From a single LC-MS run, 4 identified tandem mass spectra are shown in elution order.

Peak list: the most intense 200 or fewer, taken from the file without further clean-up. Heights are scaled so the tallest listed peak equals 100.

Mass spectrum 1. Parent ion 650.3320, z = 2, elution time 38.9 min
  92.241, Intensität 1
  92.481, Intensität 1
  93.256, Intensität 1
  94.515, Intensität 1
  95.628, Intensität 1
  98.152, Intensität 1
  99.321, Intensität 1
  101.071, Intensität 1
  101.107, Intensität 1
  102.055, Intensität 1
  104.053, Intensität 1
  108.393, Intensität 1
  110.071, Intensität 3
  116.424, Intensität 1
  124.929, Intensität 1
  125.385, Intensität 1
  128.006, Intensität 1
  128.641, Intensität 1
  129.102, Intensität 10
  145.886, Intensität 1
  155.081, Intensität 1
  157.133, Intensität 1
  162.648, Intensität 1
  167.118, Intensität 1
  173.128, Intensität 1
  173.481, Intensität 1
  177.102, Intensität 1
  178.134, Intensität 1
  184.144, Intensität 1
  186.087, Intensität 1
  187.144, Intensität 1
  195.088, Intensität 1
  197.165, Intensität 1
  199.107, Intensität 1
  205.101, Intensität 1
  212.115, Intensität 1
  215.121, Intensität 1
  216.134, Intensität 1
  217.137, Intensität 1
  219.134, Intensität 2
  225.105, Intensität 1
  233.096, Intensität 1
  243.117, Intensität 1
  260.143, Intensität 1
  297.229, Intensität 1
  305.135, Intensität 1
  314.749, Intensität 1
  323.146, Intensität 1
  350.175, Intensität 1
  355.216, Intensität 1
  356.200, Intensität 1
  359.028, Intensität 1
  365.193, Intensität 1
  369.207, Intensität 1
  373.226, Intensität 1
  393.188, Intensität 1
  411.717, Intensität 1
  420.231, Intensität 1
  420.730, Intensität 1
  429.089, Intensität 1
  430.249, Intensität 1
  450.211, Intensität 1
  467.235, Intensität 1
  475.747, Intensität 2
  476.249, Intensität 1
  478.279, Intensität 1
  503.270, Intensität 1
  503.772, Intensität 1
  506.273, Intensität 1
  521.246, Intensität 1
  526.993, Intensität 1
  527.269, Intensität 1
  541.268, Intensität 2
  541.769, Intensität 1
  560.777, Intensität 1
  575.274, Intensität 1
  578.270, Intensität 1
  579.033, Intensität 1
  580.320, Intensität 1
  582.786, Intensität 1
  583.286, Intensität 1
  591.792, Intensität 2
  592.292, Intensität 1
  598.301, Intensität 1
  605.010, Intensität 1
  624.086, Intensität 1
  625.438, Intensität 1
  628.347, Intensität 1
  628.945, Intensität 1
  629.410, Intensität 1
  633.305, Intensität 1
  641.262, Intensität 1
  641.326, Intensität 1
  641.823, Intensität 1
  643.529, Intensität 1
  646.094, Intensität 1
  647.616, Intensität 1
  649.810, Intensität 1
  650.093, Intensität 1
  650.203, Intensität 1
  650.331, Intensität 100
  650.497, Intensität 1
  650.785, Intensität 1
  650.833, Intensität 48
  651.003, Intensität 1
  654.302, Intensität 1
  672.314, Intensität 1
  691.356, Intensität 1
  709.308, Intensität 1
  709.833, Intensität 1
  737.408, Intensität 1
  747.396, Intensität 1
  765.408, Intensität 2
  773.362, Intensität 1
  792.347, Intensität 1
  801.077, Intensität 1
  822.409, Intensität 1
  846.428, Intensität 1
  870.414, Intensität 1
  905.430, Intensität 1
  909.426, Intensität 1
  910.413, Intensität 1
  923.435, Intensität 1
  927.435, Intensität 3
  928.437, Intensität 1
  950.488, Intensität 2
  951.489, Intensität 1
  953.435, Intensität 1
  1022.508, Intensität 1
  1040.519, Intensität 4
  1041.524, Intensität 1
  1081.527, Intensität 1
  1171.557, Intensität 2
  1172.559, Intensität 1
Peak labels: y2 (219.13); y3 (350.18); y6 (672.31); y7 (773.36); y8 (870.41); y9 (927.44); y10 (1040.52); y11 (1171.56); b2 (260.14); b3 (373.23); b4 (430.25); b6 (628.35); b7 (765.41); b8²⁺ (411.72); b9 (950.49); b9²⁺ (475.75); b10 (1081.53); b10²⁺ (541.27); b11²⁺ (591.79); y6-H2O (654.30); y9-H2O (909.43); y9-NH3 (910.41); y10-H2O (1022.51); b2-NH3 (243.12); b3-H2O (355.22); b3-NH3 (356.20); b7-H2O (747.40); b9-NH3²⁺ (467.24); b11-H2O²⁺ (582.79); a1 (101.11); a7 (737.41); precursor-H2O²⁺ (641.33); precursor²⁺ (650.33); internal GP (155.08); internal GQ (186.09); internal HG (195.09); internal PT (199.11); internal MT-CO (205.10); internal MT (233.10); internal HGQ (323.15); internal GPTH (393.19); internal PTHGQ (521.25); Q immonium (101.07); M immonium (104.05); H immonium (110.07); b9²⁺ 13C (476.25); b10²⁺ 13C (541.77); b11-H2O²⁺ 13C (583.29); b11²⁺ 13C (592.29); precursor-H2O²⁺ 13C (641.82); precursor²⁺ 13C (650.83); y9 13C (928.44); b9 13C (951.49); y10 13C (1041.52); y11 13C (1172.56)
Peptide call: KMIGPTHGQMTV (very high)
Elemental formula: C55H94N16O16S2
Calculated mass: 1298.6475 Da
Intensity explained: 81%
From protein: Tyrosine-protein kinase JAK1 (JAK1, P23458)

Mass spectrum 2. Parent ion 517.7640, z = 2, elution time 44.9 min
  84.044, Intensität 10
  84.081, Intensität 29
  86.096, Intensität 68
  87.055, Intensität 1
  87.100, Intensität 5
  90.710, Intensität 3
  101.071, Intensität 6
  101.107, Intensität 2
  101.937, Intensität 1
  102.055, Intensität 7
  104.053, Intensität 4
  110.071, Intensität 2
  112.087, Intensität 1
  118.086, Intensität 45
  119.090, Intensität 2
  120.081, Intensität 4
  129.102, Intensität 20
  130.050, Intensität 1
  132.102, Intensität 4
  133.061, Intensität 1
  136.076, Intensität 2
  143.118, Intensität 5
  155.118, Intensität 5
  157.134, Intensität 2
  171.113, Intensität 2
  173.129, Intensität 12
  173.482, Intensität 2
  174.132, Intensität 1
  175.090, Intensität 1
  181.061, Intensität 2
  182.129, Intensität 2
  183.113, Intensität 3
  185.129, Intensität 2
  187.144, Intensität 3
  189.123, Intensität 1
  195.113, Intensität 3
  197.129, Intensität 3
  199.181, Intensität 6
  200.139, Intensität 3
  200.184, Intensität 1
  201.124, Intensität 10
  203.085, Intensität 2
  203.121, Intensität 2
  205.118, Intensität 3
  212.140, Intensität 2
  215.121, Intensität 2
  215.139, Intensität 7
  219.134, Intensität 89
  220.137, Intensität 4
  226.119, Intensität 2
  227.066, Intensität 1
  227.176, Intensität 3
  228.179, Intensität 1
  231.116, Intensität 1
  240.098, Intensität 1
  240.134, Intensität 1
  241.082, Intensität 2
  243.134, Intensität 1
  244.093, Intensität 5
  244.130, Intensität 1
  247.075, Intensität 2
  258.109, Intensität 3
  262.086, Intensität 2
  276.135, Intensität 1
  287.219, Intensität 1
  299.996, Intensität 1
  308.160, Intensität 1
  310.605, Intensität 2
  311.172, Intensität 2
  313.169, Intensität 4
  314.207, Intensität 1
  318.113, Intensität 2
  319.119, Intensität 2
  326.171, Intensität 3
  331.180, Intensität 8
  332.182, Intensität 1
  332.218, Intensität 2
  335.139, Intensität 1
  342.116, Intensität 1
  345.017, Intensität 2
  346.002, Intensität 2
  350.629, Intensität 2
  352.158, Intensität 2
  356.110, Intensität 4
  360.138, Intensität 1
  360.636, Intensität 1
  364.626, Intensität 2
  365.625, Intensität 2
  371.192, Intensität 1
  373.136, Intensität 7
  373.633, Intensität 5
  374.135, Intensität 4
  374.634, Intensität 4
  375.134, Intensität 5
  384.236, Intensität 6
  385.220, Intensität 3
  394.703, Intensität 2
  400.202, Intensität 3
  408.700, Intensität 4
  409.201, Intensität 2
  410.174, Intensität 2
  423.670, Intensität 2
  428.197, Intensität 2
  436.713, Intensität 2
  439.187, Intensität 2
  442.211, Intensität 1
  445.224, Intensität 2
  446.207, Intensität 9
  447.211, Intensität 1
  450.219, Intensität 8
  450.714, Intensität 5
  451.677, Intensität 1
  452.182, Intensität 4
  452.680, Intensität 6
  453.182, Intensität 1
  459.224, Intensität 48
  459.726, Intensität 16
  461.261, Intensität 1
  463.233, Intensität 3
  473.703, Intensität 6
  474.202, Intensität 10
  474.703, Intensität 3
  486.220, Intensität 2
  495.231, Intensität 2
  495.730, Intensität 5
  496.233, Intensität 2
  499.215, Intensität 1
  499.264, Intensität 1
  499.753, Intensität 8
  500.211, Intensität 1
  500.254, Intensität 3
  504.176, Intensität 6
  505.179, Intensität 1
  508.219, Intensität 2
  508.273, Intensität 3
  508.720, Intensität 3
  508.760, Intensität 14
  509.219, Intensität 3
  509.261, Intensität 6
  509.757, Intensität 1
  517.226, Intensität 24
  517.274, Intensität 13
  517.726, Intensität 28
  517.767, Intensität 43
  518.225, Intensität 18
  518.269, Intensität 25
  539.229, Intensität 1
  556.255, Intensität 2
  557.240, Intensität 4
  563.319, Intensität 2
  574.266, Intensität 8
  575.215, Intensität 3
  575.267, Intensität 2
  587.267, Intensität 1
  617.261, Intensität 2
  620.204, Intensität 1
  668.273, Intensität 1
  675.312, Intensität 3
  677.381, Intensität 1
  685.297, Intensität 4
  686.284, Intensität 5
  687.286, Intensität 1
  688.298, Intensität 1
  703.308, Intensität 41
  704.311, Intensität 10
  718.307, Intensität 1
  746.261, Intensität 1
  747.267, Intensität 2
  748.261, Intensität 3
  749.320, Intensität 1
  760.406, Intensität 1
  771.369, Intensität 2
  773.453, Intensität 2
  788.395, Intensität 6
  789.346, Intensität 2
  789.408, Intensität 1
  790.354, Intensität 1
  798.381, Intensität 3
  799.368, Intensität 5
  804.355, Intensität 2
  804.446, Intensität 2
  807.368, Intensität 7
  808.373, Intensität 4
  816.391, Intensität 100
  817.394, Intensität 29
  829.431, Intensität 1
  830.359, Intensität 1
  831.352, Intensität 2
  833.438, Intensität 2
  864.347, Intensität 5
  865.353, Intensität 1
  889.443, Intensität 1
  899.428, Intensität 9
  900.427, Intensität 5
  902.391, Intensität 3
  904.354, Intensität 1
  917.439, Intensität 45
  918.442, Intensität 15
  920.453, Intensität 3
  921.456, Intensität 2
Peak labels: y1 (118.09); y2 (219.13); y3 (332.22); y4 (461.26); b2 (200.14); b3 (331.18); b4 (446.21); b5 (574.27); b6 (703.31); b6²⁺ (352.16); b7 (816.39); b7²⁺ (408.70); b8 (917.44); b8²⁺ (459.22); y2-H2O (201.12); y3-H2O (314.21); b2-H2O (182.13); b2-NH3 (183.11); b3-H2O (313.17); b4-H2O (428.20); b5-H2O (556.26); b5-NH3 (557.24); b6-H2O (685.30); b6-NH3 (686.28); b7-H2O (798.38); b7-NH3 (799.37); b8-H2O (899.43); b8-H2O²⁺ (450.22); b8-NH3²⁺ (450.71); a1 (101.11); a6 (675.31); a7 (788.40); a8 (889.44); precursor-H2O²⁺ (508.76); precursor²⁺ (517.77); internal AM-CO (175.09); internal IT-CO (187.14); internal IT-H2O (197.13); internal AM (203.09); internal IT (215.14); internal QE-H2O (240.10); internal EI (243.13); internal DQ (244.09); internal MD (247.08); internal QE (258.11); internal AMD (318.11); internal QEI (371.19); internal DQE (373.14); internal MDQ (375.13); internal DQEI (486.22); internal MDQE (504.18); E-H2O immonium (84.04); K-NH3 immonium (84.08); L/I immonium (86.10); Q immonium (101.07); E immonium (102.06); M immonium (104.05); L/I immonium 13C (87.10); y1 13C (119.09); y2 13C (220.14); b3 13C (332.18); b7²⁺ 13C (409.20); b4 13C (447.21); b8²⁺ 13C (459.73); internal MDQE 13C (505.18); precursor-H2O²⁺ 13C (509.26); precursor²⁺ 13C (518.27); b5 13C (575.27); b6-NH3 13C (687.29); b6 13C (704.31); b7 13C (817.39); b8-H2O 13C (900.43); b8 13C (918.44)
Peptide call: KAMDQEITV (very high)
Elemental formula: C43H75N11O16S
Calculated mass: 1033.5114 Da
Intensity explained: 68%
From protein: COP9 signalosome complex subunit 3 (COPS3, Q9UNS2)

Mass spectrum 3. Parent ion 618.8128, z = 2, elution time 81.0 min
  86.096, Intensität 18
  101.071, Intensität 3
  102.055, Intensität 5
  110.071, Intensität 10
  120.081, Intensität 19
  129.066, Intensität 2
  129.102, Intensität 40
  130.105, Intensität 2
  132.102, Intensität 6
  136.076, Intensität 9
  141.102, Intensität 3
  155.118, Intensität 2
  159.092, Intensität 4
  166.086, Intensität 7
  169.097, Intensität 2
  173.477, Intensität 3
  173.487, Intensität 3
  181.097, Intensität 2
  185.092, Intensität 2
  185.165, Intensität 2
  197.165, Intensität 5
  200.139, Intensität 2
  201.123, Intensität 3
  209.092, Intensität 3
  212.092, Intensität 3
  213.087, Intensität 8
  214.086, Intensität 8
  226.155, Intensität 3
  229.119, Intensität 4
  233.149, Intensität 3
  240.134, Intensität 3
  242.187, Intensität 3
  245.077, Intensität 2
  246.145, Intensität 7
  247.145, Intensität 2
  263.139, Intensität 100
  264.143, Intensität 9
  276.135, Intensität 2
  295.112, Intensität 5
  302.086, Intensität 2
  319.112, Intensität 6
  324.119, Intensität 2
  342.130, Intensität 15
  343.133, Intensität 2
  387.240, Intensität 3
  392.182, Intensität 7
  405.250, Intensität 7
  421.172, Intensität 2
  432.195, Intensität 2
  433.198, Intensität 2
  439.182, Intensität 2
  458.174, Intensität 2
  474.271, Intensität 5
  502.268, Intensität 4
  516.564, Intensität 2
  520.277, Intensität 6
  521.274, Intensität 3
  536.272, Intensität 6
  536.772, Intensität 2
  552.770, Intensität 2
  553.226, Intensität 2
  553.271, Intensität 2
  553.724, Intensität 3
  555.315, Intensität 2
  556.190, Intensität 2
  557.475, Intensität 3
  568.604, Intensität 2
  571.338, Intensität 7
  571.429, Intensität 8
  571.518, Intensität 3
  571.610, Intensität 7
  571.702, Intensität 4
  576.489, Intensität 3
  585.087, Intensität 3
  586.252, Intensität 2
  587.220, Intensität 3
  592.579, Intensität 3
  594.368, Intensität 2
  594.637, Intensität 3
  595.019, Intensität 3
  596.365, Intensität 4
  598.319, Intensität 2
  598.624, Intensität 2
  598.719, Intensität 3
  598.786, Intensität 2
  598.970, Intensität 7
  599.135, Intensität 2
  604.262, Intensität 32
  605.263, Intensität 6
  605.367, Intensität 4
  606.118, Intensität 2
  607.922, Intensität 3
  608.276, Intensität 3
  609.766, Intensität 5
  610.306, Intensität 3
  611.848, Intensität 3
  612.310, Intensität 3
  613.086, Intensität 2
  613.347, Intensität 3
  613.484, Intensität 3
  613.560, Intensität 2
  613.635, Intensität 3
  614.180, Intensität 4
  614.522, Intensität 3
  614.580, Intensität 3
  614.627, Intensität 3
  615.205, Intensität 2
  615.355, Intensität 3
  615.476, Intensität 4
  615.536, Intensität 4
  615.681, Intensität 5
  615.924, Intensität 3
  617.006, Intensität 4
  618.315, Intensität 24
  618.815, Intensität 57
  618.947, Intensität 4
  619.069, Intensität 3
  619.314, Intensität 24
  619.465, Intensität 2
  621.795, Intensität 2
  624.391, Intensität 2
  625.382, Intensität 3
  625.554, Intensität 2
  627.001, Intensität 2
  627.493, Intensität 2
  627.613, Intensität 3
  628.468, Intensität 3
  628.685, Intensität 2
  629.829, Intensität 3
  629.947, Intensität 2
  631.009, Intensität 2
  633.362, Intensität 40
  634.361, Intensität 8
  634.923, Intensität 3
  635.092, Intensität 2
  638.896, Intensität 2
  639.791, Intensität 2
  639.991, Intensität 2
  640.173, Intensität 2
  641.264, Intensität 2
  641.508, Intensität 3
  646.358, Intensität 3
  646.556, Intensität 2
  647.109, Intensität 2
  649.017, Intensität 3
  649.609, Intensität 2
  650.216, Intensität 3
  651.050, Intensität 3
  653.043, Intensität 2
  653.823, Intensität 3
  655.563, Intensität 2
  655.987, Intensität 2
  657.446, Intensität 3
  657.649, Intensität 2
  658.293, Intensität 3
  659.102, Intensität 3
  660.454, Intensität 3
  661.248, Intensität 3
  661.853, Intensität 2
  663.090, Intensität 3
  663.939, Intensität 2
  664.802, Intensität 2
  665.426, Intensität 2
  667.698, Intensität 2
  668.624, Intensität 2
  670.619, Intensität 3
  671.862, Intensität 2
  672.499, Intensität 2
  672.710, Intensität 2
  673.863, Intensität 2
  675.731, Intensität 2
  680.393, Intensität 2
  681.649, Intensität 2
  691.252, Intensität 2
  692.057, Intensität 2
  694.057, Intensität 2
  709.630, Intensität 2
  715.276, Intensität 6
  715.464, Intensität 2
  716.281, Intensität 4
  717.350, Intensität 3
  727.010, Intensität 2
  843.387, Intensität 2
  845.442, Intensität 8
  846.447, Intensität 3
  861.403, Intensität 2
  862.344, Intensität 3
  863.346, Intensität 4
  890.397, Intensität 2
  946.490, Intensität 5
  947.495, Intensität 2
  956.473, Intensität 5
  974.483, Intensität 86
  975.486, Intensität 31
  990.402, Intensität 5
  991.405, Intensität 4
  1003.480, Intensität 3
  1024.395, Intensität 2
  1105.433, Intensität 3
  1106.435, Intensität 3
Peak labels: y1 (166.09); y2 (263.14); y3 (392.18); y5 (604.26); y6 (717.35); b2 (242.19); b3 (405.25); b4 (520.28); b5 (633.36); b7 (845.44); b8 (974.48); b9²⁺ (536.27); y5-H2O (586.25); b3-H2O (387.24); b4-H2O (502.27); b5-H2O (615.36); b8-H2O (956.47); a5 (605.37); a8 (946.49); precursor²⁺ (618.82); internal PD-CO (185.09); internal DL-CO (201.12); internal PD (213.09); internal DL (229.12); internal DE (245.08); internal PDE-H2O (324.12); internal PDE (342.13); internal PDEP (439.18); L/I immonium (86.10); E immonium (102.06); F immonium (120.08); Y immonium (136.08); y2 13C (264.14); internal PDE 13C (343.13); b9²⁺ 13C (536.77); y5 13C (605.26); precursor²⁺ 13C (619.31); b5 13C (634.36); b7 13C (846.45); a8 13C (947.50); b8 13C (975.49)
Peptide call: KLYDLPDEPF (very high)
Elemental formula: C59H85N11O18
Calculated mass: 1235.6074 Da
Intensity explained: 52%
From protein: Ankyrin repeat domain-containing protein 27 (ANKRD27, Q96NW4)

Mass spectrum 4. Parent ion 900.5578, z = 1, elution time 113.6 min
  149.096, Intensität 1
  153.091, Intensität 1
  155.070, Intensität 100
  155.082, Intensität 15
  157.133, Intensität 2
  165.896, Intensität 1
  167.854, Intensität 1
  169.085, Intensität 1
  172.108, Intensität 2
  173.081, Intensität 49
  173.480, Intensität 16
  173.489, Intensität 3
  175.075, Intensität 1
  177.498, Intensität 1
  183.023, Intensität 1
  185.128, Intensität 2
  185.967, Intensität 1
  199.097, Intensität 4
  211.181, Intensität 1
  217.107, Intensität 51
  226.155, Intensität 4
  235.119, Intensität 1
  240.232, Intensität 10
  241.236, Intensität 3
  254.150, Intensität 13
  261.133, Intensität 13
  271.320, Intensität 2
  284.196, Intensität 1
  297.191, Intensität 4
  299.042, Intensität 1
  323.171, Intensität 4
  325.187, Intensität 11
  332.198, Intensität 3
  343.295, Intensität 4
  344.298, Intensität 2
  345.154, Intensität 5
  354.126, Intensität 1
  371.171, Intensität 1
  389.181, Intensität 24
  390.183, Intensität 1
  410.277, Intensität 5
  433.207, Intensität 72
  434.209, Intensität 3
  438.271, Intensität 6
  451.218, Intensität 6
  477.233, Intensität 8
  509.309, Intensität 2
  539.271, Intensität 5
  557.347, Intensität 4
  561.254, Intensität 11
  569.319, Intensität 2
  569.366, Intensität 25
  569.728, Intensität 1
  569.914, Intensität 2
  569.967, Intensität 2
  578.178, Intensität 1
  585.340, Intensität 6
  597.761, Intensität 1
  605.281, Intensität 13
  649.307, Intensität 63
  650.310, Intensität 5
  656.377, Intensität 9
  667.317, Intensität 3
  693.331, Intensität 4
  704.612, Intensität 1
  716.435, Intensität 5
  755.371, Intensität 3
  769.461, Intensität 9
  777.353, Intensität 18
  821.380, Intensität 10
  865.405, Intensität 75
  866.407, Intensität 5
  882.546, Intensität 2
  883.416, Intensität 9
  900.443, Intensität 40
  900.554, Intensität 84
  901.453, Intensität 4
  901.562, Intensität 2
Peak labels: y6 (569.37); y7 (716.44); b2 (185.13); b3 (332.20); b6 (585.34); b7 (656.38); b8 (769.46); a2 (157.13); a6 (557.35); precursor-H2O (882.55); precursor (900.55); precursor 13C (901.56)
Peptide call: ALFPGVALL (high)
Elemental formula: C45H73N9O10
Calculated mass: 899.5480 Da
Intensity explained: 17%
From protein: Protein disulfide-isomerase A3 (PDIA3, P30101)

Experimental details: This sample is of Homo sapiens origin. Recorded for this sample: run type: fraction series; strain: SK-N-MC expressing HLA-A*02:01; material: cells; health: Ewing sarcoma; treatment: interferon gamma; dose: 100 IU/mL; time: 24 h; extract: HLA class I peptides (bb7.2 immunoprecipitation); fraction: 5. Which protease was used? None; the peptides were measured undigested. Instrument: Orbitrap Fusion (fragmentation by HCD).